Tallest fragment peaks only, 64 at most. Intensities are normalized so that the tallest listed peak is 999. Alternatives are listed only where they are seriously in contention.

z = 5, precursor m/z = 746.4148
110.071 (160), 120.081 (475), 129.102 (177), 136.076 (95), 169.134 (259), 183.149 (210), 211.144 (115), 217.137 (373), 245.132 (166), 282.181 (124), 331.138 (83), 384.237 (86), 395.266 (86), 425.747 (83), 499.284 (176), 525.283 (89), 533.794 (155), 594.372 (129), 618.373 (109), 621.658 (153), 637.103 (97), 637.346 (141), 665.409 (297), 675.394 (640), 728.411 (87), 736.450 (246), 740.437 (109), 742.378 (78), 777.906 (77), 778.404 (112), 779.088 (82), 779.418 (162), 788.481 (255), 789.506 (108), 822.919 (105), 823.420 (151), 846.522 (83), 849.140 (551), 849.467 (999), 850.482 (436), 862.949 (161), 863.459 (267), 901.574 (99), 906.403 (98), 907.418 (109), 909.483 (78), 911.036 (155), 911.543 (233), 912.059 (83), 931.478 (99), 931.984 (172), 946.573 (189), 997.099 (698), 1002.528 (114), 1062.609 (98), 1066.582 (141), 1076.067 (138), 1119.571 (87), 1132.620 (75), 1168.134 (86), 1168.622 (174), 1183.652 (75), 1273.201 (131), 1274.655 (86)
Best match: VRQPLAANFSVPIALFWKLSDADGTELLGAFRPK (confidence 0.90)
Calculated mass: 3727.0250 Da; Precursor mass error: +3.4 ppm; Backbone bonds with an ion: 16 of 33; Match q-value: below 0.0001; Precursor neutral mass: 3727.038 Da
Assignments: 618.373 y5; 675.394 y6; 788.481 y7; 901.574 y8; 909.483 y17^2; 1002.528 y18^2; 1076.067 y19^2; 1132.620 y20^2; 1168.134 y21^2; 779.088 y21^3; 1273.201 y23^2; 849.140 y23^3; 384.237 b3; 594.372 b5; 665.409 b6; 736.450 b7; 850.482 b8; 425.747 b8^2; 499.284 b9^2; 1183.652 b11; 129.102 y1-18; 120.081 b2-17^2; 1066.582 b10-18; 533.794 b10-18^2; 282.181 PLA internal; 395.266 PIAL internal; 728.411 PIALFW internal; 779.418 y21^3 iso1; 849.467 y23^3 iso1

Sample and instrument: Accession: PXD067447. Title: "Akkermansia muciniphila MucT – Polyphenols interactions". The sample originates from Akkermansia muciniphila ATCC BAA-835. Cleaved with trypsin. Recorded with HCD fragmentation (instrument: Orbitrap Exploris 480).